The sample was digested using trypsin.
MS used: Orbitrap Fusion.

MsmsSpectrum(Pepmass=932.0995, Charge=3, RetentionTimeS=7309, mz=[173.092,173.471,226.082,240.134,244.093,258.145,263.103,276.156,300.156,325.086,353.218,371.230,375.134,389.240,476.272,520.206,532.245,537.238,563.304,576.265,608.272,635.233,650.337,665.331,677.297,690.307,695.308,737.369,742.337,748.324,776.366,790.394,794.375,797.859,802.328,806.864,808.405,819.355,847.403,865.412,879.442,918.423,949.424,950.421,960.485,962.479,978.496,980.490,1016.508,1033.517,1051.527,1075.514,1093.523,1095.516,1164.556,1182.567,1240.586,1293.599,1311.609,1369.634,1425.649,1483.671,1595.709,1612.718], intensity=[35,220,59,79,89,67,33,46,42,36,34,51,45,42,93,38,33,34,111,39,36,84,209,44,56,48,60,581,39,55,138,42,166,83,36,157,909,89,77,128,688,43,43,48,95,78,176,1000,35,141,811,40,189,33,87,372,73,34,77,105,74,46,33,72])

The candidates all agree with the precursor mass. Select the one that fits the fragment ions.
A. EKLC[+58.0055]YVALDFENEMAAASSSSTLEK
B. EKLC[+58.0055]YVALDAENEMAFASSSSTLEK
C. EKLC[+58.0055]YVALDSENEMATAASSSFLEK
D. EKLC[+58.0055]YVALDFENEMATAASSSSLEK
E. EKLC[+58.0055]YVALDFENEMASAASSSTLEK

The answer is D. b and y ion matches: 21 for A, 12 for B, 10 for C, 27 for D and 21 for E.

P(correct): 99%
Fragment annotation:
ion	m/z
AT internal	173.092
EN-H2O internal	226.082
b2-H2O	240.134
EN internal	244.093
b2	258.145
DF internal	263.103
y2	276.156
ALD internal	300.156
C[+58.0055]Y internal	325.086
b3-H2O	353.218
b3	371.230
NEM internal	375.134
y3	389.240
y4	476.272
FENE internal	520.206
b4	532.245
LC[+58.0055]YV internal	537.238
y5	563.304
y6	650.337
b5-H2O	677.297
b5	695.308
y7	737.369
b12^2	742.337
b6-H2O	776.366
y8-H2O	790.394
b6	794.375
b13-H2O^2	797.859
b13^2	806.864
y8	808.405
b7-H2O	847.403
b7	865.412
y9	879.442
b16-H2O^2	949.424
b8-H2O	960.485
y10-H2O	962.479
b8	978.496
y10	980.490
y11-H2O	1033.517
y11	1051.527
b9-H2O	1075.514
b9	1093.523
y12-H2O	1164.556
y12	1182.567
b10	1240.586
y13-H2O	1293.599
y13	1311.609
b11	1369.634
y14	1425.649
b12	1483.671
b13	1612.718